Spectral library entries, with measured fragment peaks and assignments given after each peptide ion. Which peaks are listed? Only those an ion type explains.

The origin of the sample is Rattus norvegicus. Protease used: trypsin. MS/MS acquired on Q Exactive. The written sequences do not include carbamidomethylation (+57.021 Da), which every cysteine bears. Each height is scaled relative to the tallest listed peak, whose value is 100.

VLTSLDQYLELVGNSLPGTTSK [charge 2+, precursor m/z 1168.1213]
129.102 3 y1-H2O
185.164 6 a2
213.158 9 b2
234.146 4 y2
244.091 5 DQ internal
284.161 4 LTS-H2O internal
302.171 3 LTS internal
335.194 8 y3
383.231 7 b4-H2O
417.198 5 TSLD internal
444.208 5 SLDQ internal
493.263 5 y5
572.301 9 y6-H2O
590.316 100 y6
629.352 4 b6
703.401 7 y7
739.394 4 b7-H2O
757.398 3 b7
790.443 7 y8
902.459 3 b8-H2O
903.463 3 b8-NH3
904.468 5 y9
920.471 5 b8
961.506 30 y10
1060.572 13 y11
1162.607 5 b10
1173.627 9 y12
1302.707 9 y13
1415.774 7 y14
1578.840 5 y15
Estimated confidence: very strong, 99%